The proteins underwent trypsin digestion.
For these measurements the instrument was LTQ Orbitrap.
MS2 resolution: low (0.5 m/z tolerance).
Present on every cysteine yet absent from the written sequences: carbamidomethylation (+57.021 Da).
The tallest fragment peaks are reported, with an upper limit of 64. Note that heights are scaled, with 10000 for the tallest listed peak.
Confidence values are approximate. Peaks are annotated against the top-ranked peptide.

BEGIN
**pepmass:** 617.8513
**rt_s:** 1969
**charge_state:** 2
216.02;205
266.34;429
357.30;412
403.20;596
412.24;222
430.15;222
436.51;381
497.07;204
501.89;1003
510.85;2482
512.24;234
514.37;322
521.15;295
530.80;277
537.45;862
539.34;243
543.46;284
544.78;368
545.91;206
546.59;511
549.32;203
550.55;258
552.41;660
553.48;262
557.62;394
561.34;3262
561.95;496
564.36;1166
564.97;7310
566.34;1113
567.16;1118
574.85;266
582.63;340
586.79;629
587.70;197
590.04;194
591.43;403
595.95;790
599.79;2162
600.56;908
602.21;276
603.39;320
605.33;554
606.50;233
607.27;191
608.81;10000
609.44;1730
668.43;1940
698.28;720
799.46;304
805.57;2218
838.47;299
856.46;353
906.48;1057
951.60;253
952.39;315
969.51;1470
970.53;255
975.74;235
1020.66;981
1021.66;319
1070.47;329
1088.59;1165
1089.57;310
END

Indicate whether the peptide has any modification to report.
Yes, it is modified: a heavy SILAC label on K11.

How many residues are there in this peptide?
11 residues long.

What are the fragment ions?
| m/z | ion |
|---|---|
| 266.34 | y2 |
| 412.24 | b4-H2O |
| 430.15 | b4 |
| 436.51 | y4 |
| 501.89 | y9-H2O^2+ |
| 510.85 | y9^2+ |
| 537.45 | y5 |
| 539.34 | a5 |
| 549.32 | b5-H2O |
| 561.34 | y10^2+ |
| 567.16 | b5 |
| 608.81 | p-H2O^2+ |
| 668.43 | y6 |
| 698.28 | b6 |
| 799.46 | b7 |
| 805.57 | y7 |
| 838.47 | b8-H2O |
| 856.46 | b8 |
| 906.48 | y8 |
| 951.60 | b9-H2O |
| 952.39 | b9-NH3 |
| 969.51 | b9 |
| 970.53 | b9 13C |
| 1020.66 | y9 |
| 1021.66 | y9 13C |

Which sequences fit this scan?
ITNTHMTGILK(+6.02) - 0.99

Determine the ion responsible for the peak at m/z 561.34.
The peak at m/z 561.34 is assigned to y10^2+, which represents the last 10 residues (TNTHMTGILK), charge 2+.

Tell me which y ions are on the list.
y2, y4, y5, y6, y7, y8, y9 and y10.

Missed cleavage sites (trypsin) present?
None present.